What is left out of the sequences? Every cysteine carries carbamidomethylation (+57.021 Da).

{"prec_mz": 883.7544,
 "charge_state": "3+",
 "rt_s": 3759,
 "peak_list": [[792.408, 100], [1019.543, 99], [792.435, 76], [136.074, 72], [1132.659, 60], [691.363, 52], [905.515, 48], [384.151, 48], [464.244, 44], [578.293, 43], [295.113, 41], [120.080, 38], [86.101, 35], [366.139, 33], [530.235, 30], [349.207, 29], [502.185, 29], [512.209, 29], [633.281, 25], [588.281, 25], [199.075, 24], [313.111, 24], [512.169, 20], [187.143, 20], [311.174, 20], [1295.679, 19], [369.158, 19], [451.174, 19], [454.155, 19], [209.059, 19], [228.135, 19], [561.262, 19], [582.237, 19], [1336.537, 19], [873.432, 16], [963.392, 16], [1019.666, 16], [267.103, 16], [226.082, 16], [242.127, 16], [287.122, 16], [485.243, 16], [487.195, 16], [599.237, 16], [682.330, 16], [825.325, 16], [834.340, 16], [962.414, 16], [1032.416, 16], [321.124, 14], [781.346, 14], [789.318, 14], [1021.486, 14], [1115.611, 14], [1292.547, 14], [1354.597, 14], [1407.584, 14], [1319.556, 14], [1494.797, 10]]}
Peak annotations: 120.080 imm(F) | 136.074 imm(Y) | 226.082 b(2)-H2O+ | 228.135 int LN | 313.111 b(3)-H2O+ | 349.207 y(3)+ | 384.151 b(4)-H2O+ | 464.244 y(4)+ | 512.209 b(5)-H2O+ | 561.262 y(5)-NH3+ | 599.237 b(6)-H2O+ | 691.363 y(6)+ | 792.408 y(7)+ | 834.340 b(8)-NH3+ | 1019.543 y(9)+ | 1115.611 y(10)-NH3+ | 1295.679 y(11)+ | 1336.537 b(13)-H2O+
Shortlist: {"ENSAQSSFESADTYLNITLNDTTK": 0.90}
Mods: none
Precursor mass error: +12.2 ppm
Intensity explained: 42%
Cleavages seen: 6 of 23
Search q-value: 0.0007
Measured neutral mass: 2648.241 Da

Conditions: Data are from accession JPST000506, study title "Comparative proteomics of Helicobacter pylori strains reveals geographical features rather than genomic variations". The sample: organism: Helicobacter pylori. Proteins were digested with trypsin.